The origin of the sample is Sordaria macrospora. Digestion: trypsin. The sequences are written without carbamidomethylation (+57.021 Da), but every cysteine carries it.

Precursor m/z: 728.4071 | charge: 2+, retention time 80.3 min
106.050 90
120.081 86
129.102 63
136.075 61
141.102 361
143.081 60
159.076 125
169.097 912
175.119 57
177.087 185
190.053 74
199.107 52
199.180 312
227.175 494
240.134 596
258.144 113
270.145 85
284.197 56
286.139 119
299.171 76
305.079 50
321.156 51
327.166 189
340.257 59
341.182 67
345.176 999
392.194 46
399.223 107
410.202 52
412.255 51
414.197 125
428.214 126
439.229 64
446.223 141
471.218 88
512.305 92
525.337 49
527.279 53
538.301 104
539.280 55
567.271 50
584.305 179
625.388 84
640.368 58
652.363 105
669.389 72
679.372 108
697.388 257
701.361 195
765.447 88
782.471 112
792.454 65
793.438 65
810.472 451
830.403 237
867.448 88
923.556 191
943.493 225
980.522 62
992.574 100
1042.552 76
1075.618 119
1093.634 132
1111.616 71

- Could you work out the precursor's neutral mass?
  Subtract 1.00728 from the m/z and multiply the result by 2: 1454.800 Da.

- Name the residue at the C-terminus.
  Serine, written S.

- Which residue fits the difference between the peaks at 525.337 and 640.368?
  The interval measures 115.031 and matches aspartate (D), residue mass 115.027.

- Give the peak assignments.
  * 106.050 = y1 +S
* 177.087 = y2 +A
* 345.176 = y4 +PA
* 446.223 = y5 +T
* 227.175 = b2 +LL
* 340.257 = b3 +I
* 525.337 = b5 +GQ
* 640.368 = b6 +D
* 697.388 = b7 +G
* 810.472 = b8 +I
* 923.556 = b9 +L
* 159.076 = y2-H2O
* 327.166 = y4-H2O
* 428.214 = y5-H2O
* 679.372 = b7-H2O
* 792.454 = b8-H2O
* 793.438 = b8-NH3
* 992.574 = b10-H2O
* 1093.634 = b11-H2O
* 199.180 = a2
* 669.389 = a7
* 782.471 = a8
* 141.102 = PA-CO internal
* 143.081 = AA internal
* 169.097 = PA internal
* 199.107 = TP internal
* 240.134 = PAA internal
* 270.145 = TPA internal
* 284.197 = LIG internal
* 286.139 = DGI internal
* 299.171 = IGQ internal
* 341.182 = TPAA internal
* 399.223 = DGIL internal
* 412.255 = LIGQ internal
* 414.197 = IGQD internal

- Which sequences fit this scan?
  LLIGQDGILSTPAAS
Confidence: 99%

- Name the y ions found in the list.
  y1, y2, y4 and y5.